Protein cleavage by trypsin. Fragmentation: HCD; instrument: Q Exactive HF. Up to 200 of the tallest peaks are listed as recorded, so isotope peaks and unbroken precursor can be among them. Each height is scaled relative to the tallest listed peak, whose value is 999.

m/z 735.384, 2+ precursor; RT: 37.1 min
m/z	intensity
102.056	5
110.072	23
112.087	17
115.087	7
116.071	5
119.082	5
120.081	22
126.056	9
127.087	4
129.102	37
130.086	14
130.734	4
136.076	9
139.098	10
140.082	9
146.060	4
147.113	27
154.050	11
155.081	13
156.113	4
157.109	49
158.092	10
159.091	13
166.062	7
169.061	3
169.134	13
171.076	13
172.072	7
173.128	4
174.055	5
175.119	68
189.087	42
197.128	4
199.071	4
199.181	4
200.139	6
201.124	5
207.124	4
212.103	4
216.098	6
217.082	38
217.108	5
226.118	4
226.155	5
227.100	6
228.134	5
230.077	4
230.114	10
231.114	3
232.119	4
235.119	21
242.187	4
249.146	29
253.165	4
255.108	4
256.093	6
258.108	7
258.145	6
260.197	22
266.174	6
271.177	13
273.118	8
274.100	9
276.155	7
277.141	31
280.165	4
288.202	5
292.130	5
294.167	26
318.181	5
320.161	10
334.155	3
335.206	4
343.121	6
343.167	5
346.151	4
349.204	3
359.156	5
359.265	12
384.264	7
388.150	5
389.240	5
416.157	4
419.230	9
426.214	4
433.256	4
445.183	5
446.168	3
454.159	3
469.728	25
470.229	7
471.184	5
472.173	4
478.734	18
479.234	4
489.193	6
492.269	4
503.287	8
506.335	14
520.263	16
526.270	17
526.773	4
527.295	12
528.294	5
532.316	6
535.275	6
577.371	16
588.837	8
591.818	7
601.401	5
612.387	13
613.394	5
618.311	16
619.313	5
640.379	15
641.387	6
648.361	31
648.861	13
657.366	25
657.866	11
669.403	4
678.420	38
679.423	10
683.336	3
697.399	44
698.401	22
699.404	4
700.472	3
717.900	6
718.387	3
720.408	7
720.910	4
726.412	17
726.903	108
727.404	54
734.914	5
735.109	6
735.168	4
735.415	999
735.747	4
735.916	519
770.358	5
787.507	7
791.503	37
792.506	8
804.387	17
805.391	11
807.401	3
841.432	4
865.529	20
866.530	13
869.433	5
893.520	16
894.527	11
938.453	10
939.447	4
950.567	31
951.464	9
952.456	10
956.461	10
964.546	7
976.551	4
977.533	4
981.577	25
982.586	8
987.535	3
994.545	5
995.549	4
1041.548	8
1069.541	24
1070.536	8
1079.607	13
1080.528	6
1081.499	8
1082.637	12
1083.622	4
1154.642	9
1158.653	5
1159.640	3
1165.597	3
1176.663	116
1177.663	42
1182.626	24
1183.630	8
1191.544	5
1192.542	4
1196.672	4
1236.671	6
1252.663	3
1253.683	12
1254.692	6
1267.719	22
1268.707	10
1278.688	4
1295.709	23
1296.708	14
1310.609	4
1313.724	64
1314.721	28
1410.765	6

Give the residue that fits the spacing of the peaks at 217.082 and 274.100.
Observed difference: 57.018. Matching residue: glycine (G). Residue mass: 57.021.

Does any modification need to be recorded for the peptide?
Yes, it bears oxidation to kynurenine on W6.

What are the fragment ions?
147.11 [y1 +K] | 260.20 [y2 +L] | 359.27 [y3 +V] | 506.34 [y4 +F] | 577.37 [y5 +A] | 678.42 [y6 +T] | 791.50 [y7 +L] | 981.58 [y8 +W[+3.9949]] | 1196.67 [y10 +NT] | 1253.68 [y11 +G] | 217.08 [b2 +SE] | 274.10 [b3 +G] | 388.15 [b4 +N] | 489.19 [b5 +T] | 129.10 [y1-H2O] | 130.09 [y1-NH3] | 242.19 [y2-H2O] | 964.55 [y8-NH3] | 1236.67 [y11-NH3] | 199.07 [b2-H2O] | 256.09 [b3-H2O] | 471.18 [b5-H2O] | 472.17 [b5-NH3] | 189.09 [a2] | 255.11 [GNT-H2O internal] | 273.12 [GNT internal] | 318.18 [AFV internal] | 320.16 [TAF internal] | 419.23 [TAFV internal] | 102.06 [imm. E] | 120.08 [imm. F] | 159.09 [imm. W] | 679.42 [y6 M+1] | 792.51 [y7 M+1] | 982.59 [y8 M+1] | 1254.69 [y11 M+1]

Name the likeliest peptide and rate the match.
SEGNTW[+3.9949]LTAFVLK
Certainty: 90%

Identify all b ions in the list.
b2, b3, b4 and b5.